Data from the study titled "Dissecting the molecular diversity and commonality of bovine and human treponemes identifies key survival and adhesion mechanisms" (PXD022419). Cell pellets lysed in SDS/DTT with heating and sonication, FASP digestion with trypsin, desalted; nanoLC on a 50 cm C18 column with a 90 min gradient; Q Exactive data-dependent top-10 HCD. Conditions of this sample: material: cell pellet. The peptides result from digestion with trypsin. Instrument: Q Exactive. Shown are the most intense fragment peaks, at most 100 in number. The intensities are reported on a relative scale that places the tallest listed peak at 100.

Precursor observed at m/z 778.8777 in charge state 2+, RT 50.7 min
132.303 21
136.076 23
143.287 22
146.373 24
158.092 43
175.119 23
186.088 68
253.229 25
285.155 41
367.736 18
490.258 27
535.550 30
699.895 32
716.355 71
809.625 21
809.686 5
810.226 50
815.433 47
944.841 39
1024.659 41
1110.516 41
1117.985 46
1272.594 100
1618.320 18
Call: NAVYYMVPEDTVR [0.99]
Modified residues: none | Elemental formula: C69H105N17O22S | Calculated monoisotopic mass: 1555.7341 Da | Mass error: +4.3 ppm | Explained intensity: 51% | Cleavages seen: 6 of 12 | Protein: Inner membrane protein CreD (HMPREF9195_00891, A0AA87NRF6) | Neutral mass: 1555.741 Da
Peak labels: 1272.59 is y10, 716.36 is y6, 186.09 is b2, 815.43 is y7, 158.09 is a2, 285.16 is b3, 490.26 is y4, 175.12 is y1, 136.08 is immonium Y